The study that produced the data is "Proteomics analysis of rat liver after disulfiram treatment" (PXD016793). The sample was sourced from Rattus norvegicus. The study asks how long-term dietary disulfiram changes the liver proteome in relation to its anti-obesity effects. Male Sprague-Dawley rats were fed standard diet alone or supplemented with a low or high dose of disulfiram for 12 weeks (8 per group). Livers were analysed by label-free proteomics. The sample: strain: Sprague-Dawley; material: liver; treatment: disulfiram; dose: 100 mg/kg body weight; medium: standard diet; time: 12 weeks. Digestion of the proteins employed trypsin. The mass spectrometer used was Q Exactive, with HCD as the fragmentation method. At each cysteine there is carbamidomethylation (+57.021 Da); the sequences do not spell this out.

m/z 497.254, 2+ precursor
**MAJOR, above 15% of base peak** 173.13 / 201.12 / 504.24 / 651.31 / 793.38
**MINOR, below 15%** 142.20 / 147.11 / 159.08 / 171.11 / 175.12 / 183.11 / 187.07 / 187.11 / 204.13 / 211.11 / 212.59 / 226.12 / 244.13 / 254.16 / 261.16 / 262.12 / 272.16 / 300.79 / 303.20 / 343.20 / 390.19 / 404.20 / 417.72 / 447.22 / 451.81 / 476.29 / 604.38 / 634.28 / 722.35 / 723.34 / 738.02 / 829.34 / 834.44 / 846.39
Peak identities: 147.11 y1, 159.08 int GE-CO, 171.11 int VA, 173.13 a2, 183.11 b2-H2O, 187.07 int GE, 201.12 b2, 244.13 y2-NH3, 261.16 y2, 272.16 b3, 343.20 b4, 390.19 y3, 447.22 y4, 504.24 y5, 634.28 y6-NH3, 651.31 y6, 722.35 y7, 793.38 y8
Peptide call: TVAAFGGENK
P(correct): 99%
Formula: C43H68N12O15 | Calculated monoisotopic mass: 992.4927 Da | Share of listed intensity explained: 80% | Backbone bonds with an ion: 8 of 9 | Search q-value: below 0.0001